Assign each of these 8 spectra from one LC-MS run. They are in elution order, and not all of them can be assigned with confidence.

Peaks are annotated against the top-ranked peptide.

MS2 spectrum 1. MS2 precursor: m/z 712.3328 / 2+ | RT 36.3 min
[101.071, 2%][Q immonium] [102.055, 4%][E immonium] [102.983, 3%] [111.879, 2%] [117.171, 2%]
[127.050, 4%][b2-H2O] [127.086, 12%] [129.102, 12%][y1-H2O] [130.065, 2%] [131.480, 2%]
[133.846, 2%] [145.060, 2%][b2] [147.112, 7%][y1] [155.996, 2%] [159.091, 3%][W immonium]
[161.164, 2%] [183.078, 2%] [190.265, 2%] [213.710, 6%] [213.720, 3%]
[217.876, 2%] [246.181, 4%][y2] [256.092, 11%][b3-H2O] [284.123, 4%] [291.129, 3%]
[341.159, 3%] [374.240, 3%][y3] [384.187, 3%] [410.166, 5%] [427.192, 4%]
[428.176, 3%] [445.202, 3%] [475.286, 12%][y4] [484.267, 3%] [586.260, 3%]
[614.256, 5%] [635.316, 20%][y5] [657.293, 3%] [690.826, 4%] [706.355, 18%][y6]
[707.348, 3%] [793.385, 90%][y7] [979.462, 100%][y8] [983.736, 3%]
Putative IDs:
- GSEK[+42.0106]WSAC[+57.0215]TQVK as its M+1 isotope, 99%
Modified residues: acetylation on K4 and carbamidomethylation on C8
Monoisotopic mass: 1421.6609 Da
Measured neutral mass: 1422.651 Da (M+1 peak)
Order not shown by the fragments: G1-S2, E3-K4

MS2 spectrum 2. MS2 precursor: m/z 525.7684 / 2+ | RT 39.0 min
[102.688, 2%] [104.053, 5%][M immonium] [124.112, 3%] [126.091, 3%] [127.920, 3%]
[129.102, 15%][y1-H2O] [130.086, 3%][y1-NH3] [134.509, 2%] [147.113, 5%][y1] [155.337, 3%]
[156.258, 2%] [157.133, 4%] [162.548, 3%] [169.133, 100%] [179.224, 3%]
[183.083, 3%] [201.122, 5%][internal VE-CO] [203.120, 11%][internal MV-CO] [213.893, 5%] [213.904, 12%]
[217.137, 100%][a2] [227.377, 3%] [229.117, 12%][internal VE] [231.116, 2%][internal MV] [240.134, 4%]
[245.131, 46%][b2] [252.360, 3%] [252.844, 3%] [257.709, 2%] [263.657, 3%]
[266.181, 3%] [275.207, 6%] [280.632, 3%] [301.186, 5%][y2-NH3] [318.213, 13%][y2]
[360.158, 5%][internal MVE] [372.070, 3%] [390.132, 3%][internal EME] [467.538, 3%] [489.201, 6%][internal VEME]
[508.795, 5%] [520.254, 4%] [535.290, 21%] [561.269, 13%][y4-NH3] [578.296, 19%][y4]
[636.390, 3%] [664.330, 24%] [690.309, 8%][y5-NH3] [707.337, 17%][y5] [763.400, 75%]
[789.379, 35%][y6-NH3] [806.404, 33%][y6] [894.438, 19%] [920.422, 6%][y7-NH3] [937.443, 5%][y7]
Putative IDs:
- LMVEMEK[+43.0058]K, 90%
Modified residues: carbamylation on K7
Monoisotopic mass: 1049.5249 Da
Precursor mass error: -2.6 ppm
Measured neutral mass: 1049.522 Da
Order not shown by the fragments: M5-E6

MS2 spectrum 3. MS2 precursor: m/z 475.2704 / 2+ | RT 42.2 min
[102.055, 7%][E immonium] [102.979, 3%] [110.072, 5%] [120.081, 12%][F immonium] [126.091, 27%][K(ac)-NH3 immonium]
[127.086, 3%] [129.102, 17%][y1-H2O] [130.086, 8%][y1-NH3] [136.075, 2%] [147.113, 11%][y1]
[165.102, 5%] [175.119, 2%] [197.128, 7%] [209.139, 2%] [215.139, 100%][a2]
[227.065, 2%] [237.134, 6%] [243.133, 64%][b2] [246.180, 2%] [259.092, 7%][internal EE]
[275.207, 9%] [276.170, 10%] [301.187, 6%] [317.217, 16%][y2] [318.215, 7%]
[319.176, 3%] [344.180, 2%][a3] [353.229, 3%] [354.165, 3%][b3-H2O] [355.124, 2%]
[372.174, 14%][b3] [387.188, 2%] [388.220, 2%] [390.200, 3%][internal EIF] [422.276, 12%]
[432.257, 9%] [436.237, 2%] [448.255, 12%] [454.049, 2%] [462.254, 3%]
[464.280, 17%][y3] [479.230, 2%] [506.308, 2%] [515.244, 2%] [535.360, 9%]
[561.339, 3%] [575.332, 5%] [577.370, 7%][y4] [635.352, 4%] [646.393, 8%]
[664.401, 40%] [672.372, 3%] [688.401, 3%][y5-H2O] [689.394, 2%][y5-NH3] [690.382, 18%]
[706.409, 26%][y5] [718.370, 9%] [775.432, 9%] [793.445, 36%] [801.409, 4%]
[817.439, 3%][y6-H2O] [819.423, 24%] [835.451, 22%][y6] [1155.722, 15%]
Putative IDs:
- IEEIFK[+42.0106]K as its M+1 isotope, 90%
Modified residues: acetylation on K6
Monoisotopic mass: 947.5328 Da
Measured neutral mass: 948.526 Da (M+1 peak)
Order not shown by the fragments: none

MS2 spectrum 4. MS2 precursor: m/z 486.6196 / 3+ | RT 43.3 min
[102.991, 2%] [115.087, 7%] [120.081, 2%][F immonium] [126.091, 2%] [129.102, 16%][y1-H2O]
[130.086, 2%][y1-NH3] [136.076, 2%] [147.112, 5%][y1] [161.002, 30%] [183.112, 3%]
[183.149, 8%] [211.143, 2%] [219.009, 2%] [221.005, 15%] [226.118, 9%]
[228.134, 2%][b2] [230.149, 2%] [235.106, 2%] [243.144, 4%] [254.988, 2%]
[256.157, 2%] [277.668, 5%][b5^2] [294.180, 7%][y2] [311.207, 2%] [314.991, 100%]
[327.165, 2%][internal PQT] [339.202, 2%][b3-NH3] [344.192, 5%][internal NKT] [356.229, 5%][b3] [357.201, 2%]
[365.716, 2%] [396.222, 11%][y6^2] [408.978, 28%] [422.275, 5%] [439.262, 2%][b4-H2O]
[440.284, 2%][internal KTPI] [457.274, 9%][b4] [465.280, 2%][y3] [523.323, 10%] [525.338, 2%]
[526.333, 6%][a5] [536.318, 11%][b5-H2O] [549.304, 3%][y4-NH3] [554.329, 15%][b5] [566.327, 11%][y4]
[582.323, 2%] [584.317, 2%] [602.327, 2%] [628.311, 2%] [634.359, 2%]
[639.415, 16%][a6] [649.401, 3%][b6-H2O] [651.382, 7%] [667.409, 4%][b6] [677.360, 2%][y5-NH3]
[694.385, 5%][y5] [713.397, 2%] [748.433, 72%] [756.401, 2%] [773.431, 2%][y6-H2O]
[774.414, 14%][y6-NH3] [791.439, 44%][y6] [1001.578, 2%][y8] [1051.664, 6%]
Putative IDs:
- LNKTPIPQTK[+43.0058]FK, 90%
Modified residues: carbamylation on K10
Monoisotopic mass: 1456.8402 Da
Precursor mass error: -2.2 ppm
Measured neutral mass: 1456.837 Da
Order not shown by the fragments: L1-N2

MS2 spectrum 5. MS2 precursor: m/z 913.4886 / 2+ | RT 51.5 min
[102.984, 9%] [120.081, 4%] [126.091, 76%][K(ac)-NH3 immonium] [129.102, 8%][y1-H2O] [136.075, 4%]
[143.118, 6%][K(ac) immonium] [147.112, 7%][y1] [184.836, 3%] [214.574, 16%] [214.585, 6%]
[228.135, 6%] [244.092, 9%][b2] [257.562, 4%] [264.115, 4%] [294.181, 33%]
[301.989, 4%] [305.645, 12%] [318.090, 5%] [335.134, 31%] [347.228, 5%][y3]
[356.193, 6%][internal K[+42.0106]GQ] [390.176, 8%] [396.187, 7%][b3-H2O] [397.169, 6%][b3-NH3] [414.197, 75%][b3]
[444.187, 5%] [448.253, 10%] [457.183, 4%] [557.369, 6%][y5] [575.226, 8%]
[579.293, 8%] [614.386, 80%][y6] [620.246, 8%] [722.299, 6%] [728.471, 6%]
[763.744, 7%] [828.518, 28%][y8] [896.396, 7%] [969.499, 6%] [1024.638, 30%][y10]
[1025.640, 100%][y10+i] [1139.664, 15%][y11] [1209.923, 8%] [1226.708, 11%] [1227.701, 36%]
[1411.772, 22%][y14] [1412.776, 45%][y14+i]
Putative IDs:
- NEK[+42.0106]GQSDPVTIGPLTVK as its M+1 isotope, 99%
Modified residues: acetylation on K3
Monoisotopic mass: 1823.9629 Da
Measured neutral mass: 1824.963 Da (M+1 peak)
Order not shown by the fragments: N1-E2, G4-S6, P8-V9, T10-I11, P13-L14, T15-V16

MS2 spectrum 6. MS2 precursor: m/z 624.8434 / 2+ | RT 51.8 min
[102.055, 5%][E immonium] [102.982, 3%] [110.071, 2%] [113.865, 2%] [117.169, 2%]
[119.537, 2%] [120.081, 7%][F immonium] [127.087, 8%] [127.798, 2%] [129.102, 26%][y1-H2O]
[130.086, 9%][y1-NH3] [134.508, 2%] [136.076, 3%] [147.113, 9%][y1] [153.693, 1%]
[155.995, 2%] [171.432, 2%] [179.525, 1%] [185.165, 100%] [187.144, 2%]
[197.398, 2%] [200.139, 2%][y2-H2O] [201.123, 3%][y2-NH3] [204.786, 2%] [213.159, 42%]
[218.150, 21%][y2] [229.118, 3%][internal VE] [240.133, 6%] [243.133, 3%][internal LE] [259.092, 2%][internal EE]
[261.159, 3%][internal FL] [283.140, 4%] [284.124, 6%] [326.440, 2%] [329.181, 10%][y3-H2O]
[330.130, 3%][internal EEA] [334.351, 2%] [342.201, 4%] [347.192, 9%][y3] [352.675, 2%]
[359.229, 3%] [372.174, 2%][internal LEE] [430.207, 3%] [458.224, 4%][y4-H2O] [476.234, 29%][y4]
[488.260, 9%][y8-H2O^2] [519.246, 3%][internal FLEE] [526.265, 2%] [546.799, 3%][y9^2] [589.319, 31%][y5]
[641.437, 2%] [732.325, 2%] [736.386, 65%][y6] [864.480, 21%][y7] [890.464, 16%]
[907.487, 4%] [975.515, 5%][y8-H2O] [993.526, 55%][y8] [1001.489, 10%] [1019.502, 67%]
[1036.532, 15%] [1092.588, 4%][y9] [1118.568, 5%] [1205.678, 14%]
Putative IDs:
- [+42.0106]-LVEKFLEEAK as its M+1 isotope, 80%
- LVEK[+42.0106]FLEEAK as its M+1 isotope, 15%
The doubt is over which residue is modified.
Measured neutral mass: 1247.672 Da (M+1 peak)

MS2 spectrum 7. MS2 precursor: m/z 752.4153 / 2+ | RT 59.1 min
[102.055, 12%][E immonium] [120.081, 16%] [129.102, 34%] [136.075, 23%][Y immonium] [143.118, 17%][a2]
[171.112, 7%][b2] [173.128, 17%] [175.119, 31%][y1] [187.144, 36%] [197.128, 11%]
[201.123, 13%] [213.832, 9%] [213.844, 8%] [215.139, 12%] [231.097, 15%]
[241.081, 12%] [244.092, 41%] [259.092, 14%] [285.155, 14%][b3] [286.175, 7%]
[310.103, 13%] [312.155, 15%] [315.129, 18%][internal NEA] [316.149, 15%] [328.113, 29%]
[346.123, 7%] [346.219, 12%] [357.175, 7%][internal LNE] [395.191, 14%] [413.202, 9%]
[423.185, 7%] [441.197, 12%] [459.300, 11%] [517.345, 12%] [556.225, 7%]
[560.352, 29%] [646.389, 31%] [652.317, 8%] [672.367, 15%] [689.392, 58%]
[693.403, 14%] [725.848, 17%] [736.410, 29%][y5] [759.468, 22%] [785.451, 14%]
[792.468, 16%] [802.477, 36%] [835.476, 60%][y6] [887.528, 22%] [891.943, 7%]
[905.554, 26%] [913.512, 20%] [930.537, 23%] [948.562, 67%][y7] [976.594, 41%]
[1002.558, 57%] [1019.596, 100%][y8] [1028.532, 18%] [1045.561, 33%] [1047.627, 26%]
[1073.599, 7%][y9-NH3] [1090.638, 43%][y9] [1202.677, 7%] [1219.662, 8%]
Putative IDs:
- GLNEAAIVNK[+43.0058]YLR, 85%
Modified residues: carbamylation on K10
Monoisotopic mass: 1502.8205 Da
Precursor mass error: -3.0 ppm
Measured neutral mass: 1502.816 Da
Order not shown by the fragments: G1-L2, N9-L12

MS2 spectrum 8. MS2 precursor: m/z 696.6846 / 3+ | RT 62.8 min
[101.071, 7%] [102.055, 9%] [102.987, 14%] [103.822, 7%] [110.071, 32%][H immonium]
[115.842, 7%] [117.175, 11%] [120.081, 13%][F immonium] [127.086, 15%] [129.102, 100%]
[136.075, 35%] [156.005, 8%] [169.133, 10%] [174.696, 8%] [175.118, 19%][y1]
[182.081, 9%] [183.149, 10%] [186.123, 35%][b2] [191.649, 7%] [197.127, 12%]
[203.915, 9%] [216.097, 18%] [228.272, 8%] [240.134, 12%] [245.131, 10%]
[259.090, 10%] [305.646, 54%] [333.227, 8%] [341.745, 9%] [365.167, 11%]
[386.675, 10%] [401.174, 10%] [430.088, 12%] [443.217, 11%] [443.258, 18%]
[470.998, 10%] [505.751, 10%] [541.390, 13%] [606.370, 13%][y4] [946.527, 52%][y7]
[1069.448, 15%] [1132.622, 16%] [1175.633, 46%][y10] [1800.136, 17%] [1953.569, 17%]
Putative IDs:
- GKC[+57.0215]TTDHISAAGPWLK[+43.0058]FR, 40%
Measured neutral mass: 2087.032 Da

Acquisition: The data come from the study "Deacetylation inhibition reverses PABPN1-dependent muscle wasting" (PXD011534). The sample originates from Mus musculus. The study asks how reduced PABPN1 levels cause muscle wasting by comparing proteome and acetylome of mouse muscles expressing shRNA against PABPN1 with control muscles. Acetylated peptides were enriched with anti-acetyl-lysine beads and analysed alongside total proteomes. The sample: genotype: PABPN1 knockdown (shRNA); extract: acetyl-lysine peptide enrichment. The proteins had been digested by trypsin. Source instrument: Q Exactive.